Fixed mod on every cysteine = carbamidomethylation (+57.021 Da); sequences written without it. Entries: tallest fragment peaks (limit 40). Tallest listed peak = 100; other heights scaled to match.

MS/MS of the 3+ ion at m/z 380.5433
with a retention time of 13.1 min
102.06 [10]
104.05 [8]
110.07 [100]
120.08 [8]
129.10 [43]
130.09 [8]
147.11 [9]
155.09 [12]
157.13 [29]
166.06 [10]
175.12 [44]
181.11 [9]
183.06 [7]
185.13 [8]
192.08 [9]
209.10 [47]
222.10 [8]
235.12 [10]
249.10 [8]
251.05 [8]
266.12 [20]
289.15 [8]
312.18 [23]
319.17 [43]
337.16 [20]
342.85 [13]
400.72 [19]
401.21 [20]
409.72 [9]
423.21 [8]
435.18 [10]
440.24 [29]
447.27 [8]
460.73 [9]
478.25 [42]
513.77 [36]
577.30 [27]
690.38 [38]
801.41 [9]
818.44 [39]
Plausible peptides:
1. IAHQLHQHR (confidence 99%)
Modifications: none
Formula: C49H78N20O12
Calculated monoisotopic mass: 1138.6108 Da
Error: -2.4 ppm
Matched intensity: 75%
Backbone bonds with an ion: 8 of 8
From protein: Sushi domain-containing protein 2 (Susd2, Q9DBX3)
Residues: 704-712
Taxon: Mus musculus
Interpreted peaks: 110.07 Imm-H | 157.13 a2 | 175.12 y1 | 181.11 internal-AH-CO | 185.13 b2 | 209.10 internal-AH | 266.12 internal-HQ | 289.15 y4++ | 312.18 y2 | 319.17 y7+++ | 337.16 internal-AHQ | 342.85 y8+++ | 401.21 y6-NH3++ | 409.72 y6++ | 423.21 y3-NH3 | 440.24 y3 | 478.25 y7++ | 513.77 y8++ | 577.30 y4 | 690.38 y5 | 801.41 y6-NH3 | 818.44 y6

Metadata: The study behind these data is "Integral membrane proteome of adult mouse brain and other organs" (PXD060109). This one is from Mus musculus. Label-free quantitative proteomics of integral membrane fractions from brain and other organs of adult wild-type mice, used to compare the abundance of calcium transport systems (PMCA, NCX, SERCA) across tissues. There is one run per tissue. The sample: genotype: wild type; material: skeletal muscle; extract: integral membrane fraction (carbonate-extracted); time: adult. Peptides were produced with trypsin as the protease.